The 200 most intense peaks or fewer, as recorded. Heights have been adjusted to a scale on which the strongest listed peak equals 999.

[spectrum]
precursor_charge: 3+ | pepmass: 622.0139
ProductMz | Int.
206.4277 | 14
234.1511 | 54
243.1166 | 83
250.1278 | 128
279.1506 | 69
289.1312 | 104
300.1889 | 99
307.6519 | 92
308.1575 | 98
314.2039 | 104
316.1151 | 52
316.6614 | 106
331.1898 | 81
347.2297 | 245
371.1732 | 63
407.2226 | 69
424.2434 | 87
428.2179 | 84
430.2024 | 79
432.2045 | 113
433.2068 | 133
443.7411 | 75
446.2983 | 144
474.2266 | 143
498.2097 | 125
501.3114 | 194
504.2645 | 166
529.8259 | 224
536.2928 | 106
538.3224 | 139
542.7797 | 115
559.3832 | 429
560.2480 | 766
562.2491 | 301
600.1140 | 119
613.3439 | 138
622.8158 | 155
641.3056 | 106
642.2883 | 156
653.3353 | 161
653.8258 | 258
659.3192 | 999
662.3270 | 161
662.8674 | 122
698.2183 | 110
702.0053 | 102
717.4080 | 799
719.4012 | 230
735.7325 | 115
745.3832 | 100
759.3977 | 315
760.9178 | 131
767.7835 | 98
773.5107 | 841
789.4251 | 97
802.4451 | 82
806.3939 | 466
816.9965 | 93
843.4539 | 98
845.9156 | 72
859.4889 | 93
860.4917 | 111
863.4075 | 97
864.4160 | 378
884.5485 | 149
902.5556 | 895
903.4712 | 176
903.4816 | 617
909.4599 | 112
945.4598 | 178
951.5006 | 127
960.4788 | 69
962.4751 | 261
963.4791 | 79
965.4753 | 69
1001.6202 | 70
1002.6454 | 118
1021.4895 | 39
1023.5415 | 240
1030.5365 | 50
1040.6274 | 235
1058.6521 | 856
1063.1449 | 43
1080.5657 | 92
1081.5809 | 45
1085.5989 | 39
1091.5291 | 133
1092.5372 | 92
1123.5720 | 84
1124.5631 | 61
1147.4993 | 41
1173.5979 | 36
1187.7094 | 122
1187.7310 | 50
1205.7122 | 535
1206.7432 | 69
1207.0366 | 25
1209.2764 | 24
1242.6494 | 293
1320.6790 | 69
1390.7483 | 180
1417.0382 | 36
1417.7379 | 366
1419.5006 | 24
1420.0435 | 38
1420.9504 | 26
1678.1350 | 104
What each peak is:
* 289.13 = b2
* 300.19 = internal VLS
* 347.23 = y3
* 432.20 = b8 2+
* 433.21 = internal FGVE
* 446.30 = y4
* 501.31 = y8 2+
* 529.83 = y9 2+
* 559.38 = y5
* 560.25 = b5
* 641.31 = b6-H2O
* 642.29 = b6-NH3
* 653.34 = b11 2+
* 659.32 = b6
* 759.40 = b13 2+
* 773.51 = y6
* 806.39 = b7
* 863.41 = b8
* 884.55 = y7-H2O
* 902.56 = y7
* 945.46 = b9-NH3
* 962.48 = b9
* 963.48 = b9 isotope
* 1001.62 = y8
* 1040.63 = y9-H2O
* 1058.65 = y9
* 1091.53 = b10
* 1092.54 = b10 isotope
* 1187.71 = y10-H2O
* 1205.71 = y10
Suggested sequence: C(cam)KDGVVFGVEK(hib)LVLSK [very likely]
Mods: carbamidomethylation on C1 and hydroxyisobutyrylation on K11
Formula: C84H142N20O25S
Monoisotopic mass: 1863.0176 Da
Error: +1.2 ppm
Backbone bonds with an ion: 10 of 15
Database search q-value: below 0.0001
Protein: Proteasome subunit alpha type-3 (Psma3, O70435)
Residues: 42-57
Species: Mus musculus
Measured neutral mass: 1863.020 Da

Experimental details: Material from Mus musculus was analysed. Experimental condition: material: kidney. Peptides were produced with trypsin as the protease. The measurements were made on timsTOF Pro. Fragments with a clear isotope pattern were recalculated as singly charged ions.